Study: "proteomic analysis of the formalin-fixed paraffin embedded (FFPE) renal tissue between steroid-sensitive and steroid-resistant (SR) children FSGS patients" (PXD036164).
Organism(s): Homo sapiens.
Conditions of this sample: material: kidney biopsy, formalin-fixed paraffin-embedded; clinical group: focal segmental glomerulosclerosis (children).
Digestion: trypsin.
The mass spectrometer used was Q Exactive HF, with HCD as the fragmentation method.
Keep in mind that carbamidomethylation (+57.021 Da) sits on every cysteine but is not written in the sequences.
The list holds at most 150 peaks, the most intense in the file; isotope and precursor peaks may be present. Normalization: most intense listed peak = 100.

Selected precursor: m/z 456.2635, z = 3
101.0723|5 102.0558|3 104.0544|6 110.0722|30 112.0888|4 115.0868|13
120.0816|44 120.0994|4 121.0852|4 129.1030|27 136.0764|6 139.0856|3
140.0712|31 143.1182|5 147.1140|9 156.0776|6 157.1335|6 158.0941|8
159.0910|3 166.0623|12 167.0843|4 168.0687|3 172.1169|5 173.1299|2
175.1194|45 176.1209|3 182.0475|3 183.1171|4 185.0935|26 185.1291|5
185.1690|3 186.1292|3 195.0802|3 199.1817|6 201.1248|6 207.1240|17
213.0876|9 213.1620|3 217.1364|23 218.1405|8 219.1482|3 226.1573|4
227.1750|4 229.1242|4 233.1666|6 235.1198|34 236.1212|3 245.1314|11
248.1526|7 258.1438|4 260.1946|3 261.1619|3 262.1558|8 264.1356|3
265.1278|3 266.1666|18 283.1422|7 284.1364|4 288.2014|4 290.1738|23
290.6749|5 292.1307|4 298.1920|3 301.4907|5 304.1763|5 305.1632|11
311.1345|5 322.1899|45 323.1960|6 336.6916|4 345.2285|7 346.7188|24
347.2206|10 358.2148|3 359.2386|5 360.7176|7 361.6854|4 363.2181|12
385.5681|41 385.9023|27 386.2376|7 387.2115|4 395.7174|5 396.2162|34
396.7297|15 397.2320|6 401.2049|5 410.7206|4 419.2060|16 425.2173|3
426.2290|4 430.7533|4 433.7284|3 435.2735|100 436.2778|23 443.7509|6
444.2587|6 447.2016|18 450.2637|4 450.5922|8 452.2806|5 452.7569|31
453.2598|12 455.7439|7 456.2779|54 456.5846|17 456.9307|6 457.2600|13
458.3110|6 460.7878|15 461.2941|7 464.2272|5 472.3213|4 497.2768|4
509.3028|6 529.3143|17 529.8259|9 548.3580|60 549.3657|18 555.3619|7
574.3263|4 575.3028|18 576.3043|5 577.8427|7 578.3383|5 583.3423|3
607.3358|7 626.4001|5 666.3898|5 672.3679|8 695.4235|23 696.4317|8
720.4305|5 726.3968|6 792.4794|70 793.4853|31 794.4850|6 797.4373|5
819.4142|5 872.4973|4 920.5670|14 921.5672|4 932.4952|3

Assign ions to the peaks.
[(435.2735, "y3"), (792.4794, "y6"), (548.3580, "y4"), (175.1194, "y1"), (322.1899, "y2"), (120.0816, "imm. F"), (385.5681, "y9³⁺"), (235.1198, "int(PH)"), (793.4853, "y6 M+1"), (110.0722, "imm. H"), (385.9023, "y9³⁺ M+1"), (185.0935, "a2"), (436.2778, "y3 M+1"), (217.1364, "int(PF-CO)"), (695.4235, "y5"), (266.1666, "y4-NH3²⁺"), (447.2016, "b4"), (575.3028, "b5"), (549.3657, "y4 M+1"), (207.1240, "int(PH-CO)"), (529.3143, "y8²⁺"), (419.2060, "a4"), (460.7878, "y7²⁺"), (920.5670, "y7"), (245.1314, "int(PF)"), (305.1632, "y2-NH3"), (213.0876, "b2"), (696.4317, "y5 M+1"), (218.1405, "int(PF-CO) M+1"), (450.5922, "precursor-NH3³⁺"), (158.0941, "y1-NH3"), (461.2941, "y7²⁺ M+1"), (386.2376, "y9³⁺ M+2"), (607.3358, "int(PHKPF)"), (577.8427, "y9²⁺"), (323.1960, "y2 M+1"), (794.4850, "y6 M+2"), (199.1817, "int(LL-CO)"), (233.1666, "int(FL-CO)"), (452.2806, "y7-NH3²⁺"), (304.1763, "y2-H2O"), (576.3043, "b5 M+1"), (401.2049, "b7-H2O²⁺"), (819.4142, "b7"), (101.0723, "imm. Q"), (292.1307, "b3-H2O"), (227.1750, "int(LL)"), (112.0888, "imm. R-NH3"), (921.5672, "y7 M+1"), (121.0852, "imm. F M+1"), (226.1573, "int(KP)"), (450.2637, "precursor-H2O³⁺"), (176.1209, "y1 M+1"), (261.1619, "int(FL)"), (932.4952, "b8"), (236.1212, "int(PH) M+1"), (358.2148, "int(PFL)"), (195.0802, "b2-H2O")]

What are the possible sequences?
1) [Gln->pyro-Glu]-QTPHKPFLLFR, firm